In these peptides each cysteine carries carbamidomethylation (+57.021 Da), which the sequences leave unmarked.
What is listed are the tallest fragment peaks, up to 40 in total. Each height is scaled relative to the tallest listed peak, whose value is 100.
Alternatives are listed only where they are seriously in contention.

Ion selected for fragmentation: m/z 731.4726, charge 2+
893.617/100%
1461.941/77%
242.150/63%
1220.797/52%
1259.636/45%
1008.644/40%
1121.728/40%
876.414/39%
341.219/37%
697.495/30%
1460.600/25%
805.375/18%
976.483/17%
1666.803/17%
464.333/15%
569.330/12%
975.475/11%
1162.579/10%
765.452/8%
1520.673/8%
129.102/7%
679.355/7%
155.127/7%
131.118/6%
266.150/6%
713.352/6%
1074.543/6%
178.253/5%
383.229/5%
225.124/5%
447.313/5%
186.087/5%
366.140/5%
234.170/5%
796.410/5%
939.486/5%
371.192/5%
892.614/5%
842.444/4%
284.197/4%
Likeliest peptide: LQVLDPVPK(+8)PVIK(+8)
Match confidence: almost certain
Chemical formula: C57[13C]12H120N12[15N]4O17 | Explained intensity: 64% | Bonds covered: 7 of 12 | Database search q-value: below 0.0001 | Protein match: CD48 antigen (CD48, P09326) | Protein positions: 125-137 | Measured neutral mass: 1460.931 Da | Order not shown by the fragments: L1-Q2, P6-V7, P8-K9, P10-I12
Matched peaks:
y1: 155.13
b2-NH3: 225.12
internal PK(+8): 234.17
b2: 242.15
b3: 341.22
y8(2+): 447.31
y4: 464.33
b5: 569.33
y6: 697.50
b7: 765.45
y8: 893.62
y9: 1008.64
y10: 1121.73
y11: 1220.80
precursor: 1461.94

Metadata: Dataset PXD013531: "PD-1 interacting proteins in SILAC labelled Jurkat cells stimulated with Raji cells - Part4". The analysed material came from Homo sapiens. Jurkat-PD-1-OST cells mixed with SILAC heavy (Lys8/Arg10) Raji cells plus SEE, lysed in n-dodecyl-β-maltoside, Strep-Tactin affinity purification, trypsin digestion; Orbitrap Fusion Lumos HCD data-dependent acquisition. Recorded for this sample: strain: Jurkat T cells with heavy-labelled Raji B cells; material: PD-1-OST affinity-purified complexes from cell lysate; extract: Strep-Tactin affinity purification. Digestion: trypsin. Data acquired on Orbitrap Fusion Lumos. Where isotope peaks gave a fragment's charge, it was converted to its singly charged m/z.